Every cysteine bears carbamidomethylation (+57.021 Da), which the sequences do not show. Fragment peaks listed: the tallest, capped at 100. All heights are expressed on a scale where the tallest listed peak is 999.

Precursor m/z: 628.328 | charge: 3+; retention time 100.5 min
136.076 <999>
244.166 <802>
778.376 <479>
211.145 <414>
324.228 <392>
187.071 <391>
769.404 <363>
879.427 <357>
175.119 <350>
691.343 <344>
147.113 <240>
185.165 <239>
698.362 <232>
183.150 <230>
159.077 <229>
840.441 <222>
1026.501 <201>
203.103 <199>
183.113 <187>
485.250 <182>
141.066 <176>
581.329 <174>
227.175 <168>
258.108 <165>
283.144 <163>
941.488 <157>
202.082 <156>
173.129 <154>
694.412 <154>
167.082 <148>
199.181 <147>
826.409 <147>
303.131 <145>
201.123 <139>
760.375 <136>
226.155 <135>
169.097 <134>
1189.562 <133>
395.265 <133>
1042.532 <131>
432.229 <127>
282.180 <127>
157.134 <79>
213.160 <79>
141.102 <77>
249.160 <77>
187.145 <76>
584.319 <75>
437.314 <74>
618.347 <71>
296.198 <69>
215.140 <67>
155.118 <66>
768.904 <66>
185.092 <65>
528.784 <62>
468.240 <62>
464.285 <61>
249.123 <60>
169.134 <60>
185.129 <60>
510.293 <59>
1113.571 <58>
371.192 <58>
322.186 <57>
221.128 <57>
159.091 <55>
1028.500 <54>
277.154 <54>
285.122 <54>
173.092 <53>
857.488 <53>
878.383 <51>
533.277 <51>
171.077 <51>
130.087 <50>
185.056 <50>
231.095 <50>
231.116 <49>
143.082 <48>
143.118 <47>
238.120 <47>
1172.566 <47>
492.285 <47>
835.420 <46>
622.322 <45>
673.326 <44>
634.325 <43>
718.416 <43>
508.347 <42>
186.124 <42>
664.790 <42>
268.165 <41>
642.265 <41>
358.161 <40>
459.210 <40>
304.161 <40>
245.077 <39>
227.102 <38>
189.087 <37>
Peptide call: ADAPLLIYFTSGTTGMPK
Estimated confidence: confident, 99%
Alternatives: none
Modified residues: none
Formula: C86H135N19O26S
Theoretical neutral mass: 1881.9546 Da
Bond coverage: 14 of 17
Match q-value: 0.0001
Protein's organism: Myxococcus xanthus
Peak annotations:
- 130.087: y(1)-NH3+
- 136.076: imm(Y)
- 141.102: int AP-CO
- 147.113: y(1)+
- 159.077: a(2)+
- 169.097: int AP
- 171.077: int TS-H2O
- 183.150: int PL-CO
- 185.092: int TT-H2O
- 187.071: b(2)+
- 189.087: int TS
- 199.181: int LL-CO
- 203.103: int TT
- 211.145: int PL
- 221.128: int FT-CO
- 226.155: y(2)-H2O+
- 227.175: int LL
- 244.166: y(2)+
- 249.123: int FT
- 249.160: int IY-CO
- 258.108: b(3)+
- 277.154: int IY
- 282.180: int APL
- 324.228: int PLL
- 395.265: int APLL
- 432.229: y(4)+
- 437.314: int PLLI
- 468.240: b(5)+
- 533.277: y(5)+
- 581.329: b(6)+
- 622.322: precursor-H2O+++
- 634.325: y(6)+
- 673.326: y(7)-H2O+
- 691.343: y(7)+
- 694.412: b(7)+
- 760.375: y(8)-H2O+
- 778.376: y(8)+
- 840.441: y(16)-NH3++
- 857.488: b(8)+
- 879.427: y(9)+
- 1026.501: y(10)+
- 1189.562: y(11)+
Apparently also in the isolation window: SNTLEDIATTAANVYFR/3 at m/z 629.31, with y(1)+ 175.119, b(2)+ 202.082, b(3)+ 303.131, y(2)+ 322.186, y(3)+ 485.250, y(4)+ 584.319, y(5)+ 698.362, y(6)+ 769.404, y(8)+ 941.488, y(9)+ 1042.532, y(10)+ 1113.571

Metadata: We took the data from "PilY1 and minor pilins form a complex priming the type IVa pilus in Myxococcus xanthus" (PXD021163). The material is from Myxococcus xanthus DK 1622. Enzyme used for proteolysis: trypsin. Measurements were performed with Q Exactive as the instrument.